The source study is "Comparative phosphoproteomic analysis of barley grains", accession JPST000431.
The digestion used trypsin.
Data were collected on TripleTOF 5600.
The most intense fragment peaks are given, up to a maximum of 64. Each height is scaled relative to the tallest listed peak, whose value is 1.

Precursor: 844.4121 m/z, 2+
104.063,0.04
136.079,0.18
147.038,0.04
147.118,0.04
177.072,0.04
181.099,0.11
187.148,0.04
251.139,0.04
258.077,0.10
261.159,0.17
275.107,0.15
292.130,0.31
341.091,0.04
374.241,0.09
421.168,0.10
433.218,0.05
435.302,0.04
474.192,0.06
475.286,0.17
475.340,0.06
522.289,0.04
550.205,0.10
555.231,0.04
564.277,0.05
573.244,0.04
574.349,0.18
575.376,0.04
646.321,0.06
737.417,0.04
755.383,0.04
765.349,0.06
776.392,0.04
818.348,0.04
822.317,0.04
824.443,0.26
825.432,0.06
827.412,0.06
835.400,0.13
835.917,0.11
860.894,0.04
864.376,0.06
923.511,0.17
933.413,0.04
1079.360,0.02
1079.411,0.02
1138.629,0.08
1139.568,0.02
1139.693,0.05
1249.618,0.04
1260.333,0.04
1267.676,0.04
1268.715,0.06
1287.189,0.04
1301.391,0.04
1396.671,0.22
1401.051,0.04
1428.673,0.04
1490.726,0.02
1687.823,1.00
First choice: YQEENTVSYVTLNK, probability 0.99
Chemical formula: C74H114N18O27
Calculated mass: 1686.8101 Da
Intensity explained: 44%
Bonds covered: 10 of 13
Neutral mass: 1686.810 Da
Fragment annotation: 261.159 (y2), 275.107 (b2-NH3), 292.130 (b2), 374.241 (y3), 421.168 (b3), 475.286 (y4), 550.205 (b4), 574.349 (y5), 737.417 (y6), 824.443 (y7), 835.400 (precursor-H2O^2), 864.376 (b7), 923.511 (y8), 933.413 (b8-H2O), 1138.629 (y10), 1249.618 (y11-H2O), 1267.676 (y11), 1396.671 (y12)